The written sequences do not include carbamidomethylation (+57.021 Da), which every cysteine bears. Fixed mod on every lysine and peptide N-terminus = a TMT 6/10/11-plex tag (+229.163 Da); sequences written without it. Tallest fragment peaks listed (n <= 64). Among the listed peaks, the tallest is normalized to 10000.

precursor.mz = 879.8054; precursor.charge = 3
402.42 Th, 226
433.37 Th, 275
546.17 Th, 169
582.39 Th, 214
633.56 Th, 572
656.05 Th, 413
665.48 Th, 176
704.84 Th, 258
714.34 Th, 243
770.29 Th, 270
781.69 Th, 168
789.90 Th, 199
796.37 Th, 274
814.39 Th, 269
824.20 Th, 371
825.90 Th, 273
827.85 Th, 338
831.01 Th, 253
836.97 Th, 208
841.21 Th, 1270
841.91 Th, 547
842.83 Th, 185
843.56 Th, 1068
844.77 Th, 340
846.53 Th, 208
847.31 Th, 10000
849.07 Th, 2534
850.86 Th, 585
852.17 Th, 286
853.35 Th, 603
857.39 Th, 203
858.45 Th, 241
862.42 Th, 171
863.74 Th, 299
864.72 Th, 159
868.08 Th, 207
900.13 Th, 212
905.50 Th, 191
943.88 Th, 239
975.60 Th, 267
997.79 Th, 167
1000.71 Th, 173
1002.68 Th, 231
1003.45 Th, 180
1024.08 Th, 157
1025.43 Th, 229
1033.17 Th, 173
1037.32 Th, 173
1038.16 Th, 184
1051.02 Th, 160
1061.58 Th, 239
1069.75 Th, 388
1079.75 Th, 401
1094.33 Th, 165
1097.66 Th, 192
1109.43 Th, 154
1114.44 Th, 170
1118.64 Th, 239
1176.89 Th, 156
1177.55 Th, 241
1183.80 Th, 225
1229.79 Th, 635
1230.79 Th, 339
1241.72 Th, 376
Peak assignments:
mz,ion
402.42,b2
433.37,y2
633.56,y4
656.05,y10-H3PO4(2+)
843.56,y6 or b7
847.31,p-H3PO4(3+)
849.07,b15-H3PO4(2+) or y14-H3PO4(2+)
1069.75,y19-H3PO4(2+)
1118.64,y19(2+)
1229.79,b11
1230.79,b11 isotope
Candidates:
- GDIGGLTSALDNQRS(ph)PLSLGK [95%]
Mods: phosphorylation on S15 | Molecular formula: C104[13C]8H192N29[15N]2O39P | Calculated mass: 2636.3940 Da | Error: +0.1 ppm | Intensity explained: 54% | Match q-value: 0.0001 | Source protein: Voltage-dependent R-type calcium channel subunit alpha-1E (Cacna1e, Q61290) | Position in protein: 859-879 | Taxon: Mus musculus | Measured neutral mass: 2636.394 Da | Order not shown by the fragments: G1-D2, I3-D11, N12-L17, S18-L19, G20-K21

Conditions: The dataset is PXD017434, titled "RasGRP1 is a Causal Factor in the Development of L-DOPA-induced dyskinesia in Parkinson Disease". Species of origin: Mus musculus. Recorded for this sample: material: striatum; treatment: L-DOPA; extract: phosphopeptide enrichment (Fe-NTA). Digestion enzyme: trypsin. Measured on Orbitrap Fusion (CID). Fragment m/z values are accurate only to about 0.5.